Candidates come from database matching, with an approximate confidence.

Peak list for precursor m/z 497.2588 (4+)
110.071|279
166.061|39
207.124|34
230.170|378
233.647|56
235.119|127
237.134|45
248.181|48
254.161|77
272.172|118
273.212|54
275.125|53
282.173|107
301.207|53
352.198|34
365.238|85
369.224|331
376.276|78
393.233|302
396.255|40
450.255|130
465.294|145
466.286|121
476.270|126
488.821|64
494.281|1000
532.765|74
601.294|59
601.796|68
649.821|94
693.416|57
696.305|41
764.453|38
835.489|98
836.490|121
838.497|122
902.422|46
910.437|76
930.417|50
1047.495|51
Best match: (tmt)-YTPPPHHSGREEPRP
Confidence: 99%
PTMs: a TMT 6/10/11-plex tag on the N-terminus; Molecular formula: C85[13C]4H133N26[15N]O25; Monoisotopic mass: 1985.0070 Da; Mass error: -0.5 ppm; Explained intensity: 71%; Source protein: NADH dehydrogenase [ubiquinone] iron-sulfur protein 5 (Ndufs5, Q99LY9); Protein positions: 92-106; Precursor neutral mass: 1985.006 Da; Order not fixed by the main ion series: H7-E12, R14-P15
Fragment assignments:
- 110.07: imm. H
- 207.12: internal-PH-CO
- 230.17: tag ion
- 235.12: internal-PH
- 254.16: y2-H2O
- 272.17: y2
- 275.13: internal-HH
- 352.20: y3-NH3
- 365.24: a1
- 369.22: y3
- 393.23: b1
- 466.29: a2
- 476.27: b2-H2O
- 494.28: b2
- 532.77: y9++
- 601.29: y10++
- 601.80: y10++ iso1
- 649.82: y11++
- 910.44: y8-NH3
- 1047.50: y9-NH3

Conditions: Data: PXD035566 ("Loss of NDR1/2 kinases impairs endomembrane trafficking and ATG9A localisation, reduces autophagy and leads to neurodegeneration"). The sample is from Mus musculus. Recorded for this sample: strain: C57BL/6J background; material: hippocampus; time: postnatal day 20; extract: total proteome (phospho-enrichment flow-through), high-pH reversed-phase fraction; tmt mix: 5 control and 5 Ndr1/2 double knockout hippocampi; fraction: high-pH fraction 4. Proteolysis was carried out with trypsin. Instrument and fragmentation method: Orbitrap Eclipse, HCD.